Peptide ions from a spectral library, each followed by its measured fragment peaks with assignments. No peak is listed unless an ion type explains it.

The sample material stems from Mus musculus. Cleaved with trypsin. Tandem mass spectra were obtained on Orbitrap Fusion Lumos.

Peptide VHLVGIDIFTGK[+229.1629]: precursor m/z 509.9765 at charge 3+
[120.0810]=100 [F immonium]; [185.1651]=5 [internal LV-CO]; [209.1401]=6 [a2]; [213.1601]=5 [internal LV];
[223.1557]=5 [internal HL-CO]; [230.1707]=32 [whole tag]; [237.1350]=47 [b2]; [251.1507]=7 [internal HL];
[270.1817]=5 [internal LVG]; [286.1404]=5 [internal GID]; [332.2077]=8 [b3-H2O]; [350.2193]=52 [b3];
[376.2766]=22 [y1]; [385.2090]=4 [internal VGID]; [407.2409]=3 [internal HLVG]; [433.2979]=77 [y2];
[449.2878]=11 [b4]; [506.3098]=13 [b5]; [534.3458]=62 [y3]; [619.3937]=7 [b6];
[663.4042]=14 [y4-H2O]; [681.4144]=14 [y4]; [734.4206]=28 [b7]; [847.5040]=4 [b8]
Posterior probability: 99%

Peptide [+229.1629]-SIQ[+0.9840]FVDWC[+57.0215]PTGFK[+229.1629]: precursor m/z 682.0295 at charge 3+
[120.0811]=15 [F immonium]; [133.0434]=18 [C(cam) immonium]; [159.0921]=80 [W immonium]; [171.1132]=10 [internal PT-CO];
[199.1081]=6 [internal PT]; [230.1707]=39 [whole tag]; [274.1192]=9 [internal DW-CO]; [289.2080]=3 [a1];
[302.1144]=4 [internal DW]; [317.2030]=19 [b1]; [376.2766]=32 [y1]; [389.7375]=4 [y5^2+];
[402.2919]=7 [a2]; [430.2870]=18 [b2]; [523.3452]=15 [y2]; [531.3351]=6 [a3];
[559.3300]=57 [b3]; [580.3666]=46 [y3]; [663.4029]=3 [y4-H2O]; [678.4034]=13 [a4];
[706.3985]=52 [b4]; [760.4569]=6 [y5-H2O]; [777.4714]=7 [a5]; [778.4672]=65 [y5];
[805.4669]=18 [b5]; [920.4934]=100 [b6]; [938.4979]=4 [y6]; [1078.5776]=4 [a7];
[1106.5736]=3 [b7]
Posterior probability: 99%

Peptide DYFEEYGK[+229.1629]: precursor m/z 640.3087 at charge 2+
[120.0809]=75 [F immonium]; [136.0758]=25 [Y immonium]; [230.1704]=29 [whole tag]; [231.0980]=3 [internal EE-CO];
[241.0821]=8 [internal EE-H2O]; [249.1236]=23 [internal FE-CO]; [251.1029]=100 [a2]; [259.0928]=8 [internal EE];
[277.1186]=26 [internal FE]; [279.0979]=35 [b2]; [376.2763]=18 [y1]; [406.1615]=5 [internal FEE];
[426.1664]=5 [b3]; [433.2976]=77 [y2]; [596.3613]=54 [y3]; [707.3937]=10 [y4-H2O];
[725.4041]=30 [y4]; [836.4364]=7 [y5-H2O]; [854.4445]=18 [y5]; [1001.5148]=4 [y6]
Posterior probability: 99%

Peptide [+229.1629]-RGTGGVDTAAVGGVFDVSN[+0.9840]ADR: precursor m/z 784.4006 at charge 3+
[120.0809]=11 [F immonium]; [158.0926]=8 [y1-NH3]; [175.1192]=41 [y1]; [214.1186]=9 [internal GGV];
[230.1705]=27 [whole tag]; [361.1837]=34 [y3]; [436.7434]=100 [b7^2+]; [478.2621]=26 [b8-H2O^2+];
[487.2679]=44 [b8^2+]; [513.7808]=13 [b9-H2O^2+]; [522.7863]=46 [b9^2+]; [558.3047]=32 [b10^2+];
[563.2433]=9 [y5]; [641.3580]=7 [b5-NH3]; [662.3115]=31 [y6]; [664.8605]=8 [b13^2+];
[777.3381]=13 [y7]; [855.4528]=8 [b7-NH3]; [872.4792]=19 [b7]; [924.4063]=19 [y8];
[973.5262]=6 [b8]; [1016.5712]=8 [a9]; [1044.5640]=9 [b9]; [1080.4967]=8 [y10];
[1087.6067]=17 [a10]; [1115.6005]=8 [b10]; [1137.5179]=33 [y11]; [1236.5850]=9 [y12]
Posterior probability: 98%

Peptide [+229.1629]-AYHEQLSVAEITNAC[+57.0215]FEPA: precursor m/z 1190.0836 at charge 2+
[120.0808]=29 [F immonium]; [133.0430]=19 [C(cam) immonium]; [187.1078]=88 [y2]; [216.0980]=25 [internal TN];
[230.1703]=27 [whole tag]; [280.1117]=43 [internal C[+57.0215]F-CO]; [287.1352]=31 [internal TNA]; [301.2076]=41 [b1];
[308.1068]=18 [internal C[+57.0215]F]; [436.2763]=18 [a2]; [437.1495]=16 [internal C[+57.0215]FE]; [464.2711]=67 [b2];
[573.3355]=28 [a3]; [601.3303]=73 [b3]; [614.8308]=39 [b9^2+]; [679.3519]=33 [b10^2+];
[730.3734]=100 [b4]; [830.4372]=21 [a5]; [858.4318]=96 [b5]; [943.5216]=23 [a6];
[971.5161]=48 [b6]; [1040.5375]=42 [b7-H2O]; [1058.5481]=39 [b7]; [1139.6075]=21 [b8-H2O];
[1157.6167]=16 [b8]; [1228.6541]=16 [b9]; [1229.6561]=21 [b9 iso1]; [1357.6964]=19 [b10];
[1358.7012]=20 [b10 iso1]
Posterior probability: 99%